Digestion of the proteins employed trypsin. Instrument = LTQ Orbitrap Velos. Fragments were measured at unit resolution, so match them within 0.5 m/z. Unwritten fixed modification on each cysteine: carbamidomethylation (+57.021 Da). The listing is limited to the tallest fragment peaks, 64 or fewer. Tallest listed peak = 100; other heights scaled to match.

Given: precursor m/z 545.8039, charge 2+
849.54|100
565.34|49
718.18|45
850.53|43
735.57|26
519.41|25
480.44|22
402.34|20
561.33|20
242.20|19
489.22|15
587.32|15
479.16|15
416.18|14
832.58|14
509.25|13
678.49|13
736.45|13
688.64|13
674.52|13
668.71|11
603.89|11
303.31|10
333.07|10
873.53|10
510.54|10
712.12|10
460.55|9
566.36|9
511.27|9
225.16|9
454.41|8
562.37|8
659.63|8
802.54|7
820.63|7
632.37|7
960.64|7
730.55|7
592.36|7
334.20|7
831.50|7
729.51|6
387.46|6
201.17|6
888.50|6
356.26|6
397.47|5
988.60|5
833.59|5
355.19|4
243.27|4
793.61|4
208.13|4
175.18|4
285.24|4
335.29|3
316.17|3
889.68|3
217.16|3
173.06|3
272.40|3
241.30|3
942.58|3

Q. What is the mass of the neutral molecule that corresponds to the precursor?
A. 1089.593 Da, calculated as (m/z − 1.00728) × 2.

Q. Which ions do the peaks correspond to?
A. 175.18 = y1, 303.31 = y2, 402.34 = y3, 565.34 = y4, 678.49 = y5, 735.57 = y6, 849.54 = y7, 242.20 = b2, 356.26 = b3, 285.24 = y2-H2O, 831.50 = y7-H2O, 960.64 = y8-NH3, 225.16 = b2-NH3, 566.36 = y4 isotope, 736.45 = y6 isotope, 850.53 = y7 isotope

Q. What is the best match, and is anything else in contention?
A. LQNGLYVQR (99%)

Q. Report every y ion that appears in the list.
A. y1, y2, y3, y4, y5, y6 and y7.